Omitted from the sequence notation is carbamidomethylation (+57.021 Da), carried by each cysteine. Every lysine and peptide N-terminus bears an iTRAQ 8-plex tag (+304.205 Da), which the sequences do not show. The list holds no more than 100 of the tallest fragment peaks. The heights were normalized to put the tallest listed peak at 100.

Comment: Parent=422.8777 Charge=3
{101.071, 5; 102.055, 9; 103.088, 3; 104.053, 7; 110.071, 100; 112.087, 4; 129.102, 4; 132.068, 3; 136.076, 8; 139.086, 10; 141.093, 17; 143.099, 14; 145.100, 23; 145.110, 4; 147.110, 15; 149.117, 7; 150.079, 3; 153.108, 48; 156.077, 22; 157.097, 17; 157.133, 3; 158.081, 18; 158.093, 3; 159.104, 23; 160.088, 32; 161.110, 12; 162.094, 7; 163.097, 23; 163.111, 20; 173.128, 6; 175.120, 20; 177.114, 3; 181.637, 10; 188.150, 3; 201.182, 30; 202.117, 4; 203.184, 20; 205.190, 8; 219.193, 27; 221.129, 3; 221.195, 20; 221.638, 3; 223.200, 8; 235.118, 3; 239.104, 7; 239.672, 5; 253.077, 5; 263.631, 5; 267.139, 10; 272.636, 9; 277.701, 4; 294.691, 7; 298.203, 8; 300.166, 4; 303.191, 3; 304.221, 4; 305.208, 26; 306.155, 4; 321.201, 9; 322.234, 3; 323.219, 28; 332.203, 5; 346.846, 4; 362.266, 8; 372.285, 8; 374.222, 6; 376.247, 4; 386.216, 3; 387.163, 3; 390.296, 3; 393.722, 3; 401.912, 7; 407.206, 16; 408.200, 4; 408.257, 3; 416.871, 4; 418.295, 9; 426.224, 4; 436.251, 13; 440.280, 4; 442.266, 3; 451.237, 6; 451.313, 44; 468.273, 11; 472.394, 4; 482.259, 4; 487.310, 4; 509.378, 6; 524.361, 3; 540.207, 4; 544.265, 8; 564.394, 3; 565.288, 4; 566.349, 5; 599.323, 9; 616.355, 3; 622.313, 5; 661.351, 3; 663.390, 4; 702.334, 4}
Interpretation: MEGTHTMR [almost certain]
Theoretical neutral mass: 1265.6163 Da
Matched intensity: 22%
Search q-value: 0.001
Source protein: Titin (C7M84_010820, A0A3R7NZ48)
Position in protein: 979-986
Observed mass: 1265.611 Da
Stretches of unproven order: none
Peak annotations: 102.055 (imm(E)), 104.053 (imm(M)), 110.071 (imm(H)), 112.087 (imm(R-NH3)), 158.093 (y1-NH3), 175.120 (y1), 263.631 (y4-H2O++), 272.636 (y4++), 306.155 (y2), 407.206 (y3), 408.257 (a1), 416.871 (precursor-H2O+++), 436.251 (b1), 544.265 (y4), 565.288 (b2), 622.313 (b3), 702.334 (y6)

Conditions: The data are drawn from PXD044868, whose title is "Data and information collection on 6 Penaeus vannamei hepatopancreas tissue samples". Origin (species): Penaeus vannamei. Recorded for this sample: material: hepatopancreas; treatment: white spot syndrome virus infection; time: 12 h post infection. For digestion, trypsin was used. Spectra were acquired on Q Exactive HF.